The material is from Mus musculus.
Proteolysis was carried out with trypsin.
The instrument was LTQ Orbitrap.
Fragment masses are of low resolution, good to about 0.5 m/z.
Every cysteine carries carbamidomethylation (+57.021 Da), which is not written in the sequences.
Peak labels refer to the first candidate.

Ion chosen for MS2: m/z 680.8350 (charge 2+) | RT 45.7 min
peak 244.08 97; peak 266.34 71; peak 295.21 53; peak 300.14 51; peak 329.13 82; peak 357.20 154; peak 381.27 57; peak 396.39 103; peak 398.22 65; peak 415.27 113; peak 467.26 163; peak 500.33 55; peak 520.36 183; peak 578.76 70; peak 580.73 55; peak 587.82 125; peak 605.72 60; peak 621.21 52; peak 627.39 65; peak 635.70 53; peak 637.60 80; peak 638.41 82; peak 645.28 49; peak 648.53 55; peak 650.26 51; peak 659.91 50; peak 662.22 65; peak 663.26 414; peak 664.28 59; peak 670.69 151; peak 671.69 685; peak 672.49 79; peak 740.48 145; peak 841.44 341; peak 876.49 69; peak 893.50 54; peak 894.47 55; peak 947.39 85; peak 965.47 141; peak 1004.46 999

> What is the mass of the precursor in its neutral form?
Result 1359.655 Da; calc: (m/z − 1.00728) × 2.

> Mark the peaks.
1004.46 -> y8, 671.69 -> parent-18^2+, 841.44 -> y7, 520.36 -> b5, 467.26 -> y4, 357.20 -> b4, 740.48 -> y6, 965.47 -> b9, 587.82 -> y10^2+, 396.39 -> y3, 244.08 -> b3, 947.39 -> b9-18, 329.13 -> a4, 876.49 -> b8-18, 894.47 -> b8, 295.21 -> y2, 621.21 -> b6

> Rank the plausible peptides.
1) DAGIYTCIATNR[+6.0201], probability 0.99

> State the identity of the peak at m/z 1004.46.
The identity of the m/z 1004.46 peak is y8: the last 8 residues (YTCIATNR), charge 1+.

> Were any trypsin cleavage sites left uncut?
Zero missed sites.

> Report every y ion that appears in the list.
y2, y3, y4, y6, y7, y8 and y10.

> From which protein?
Palladin (Palld, Q9ET54), residues 1227 to 1238 (not unique: other genes encoding it, 1).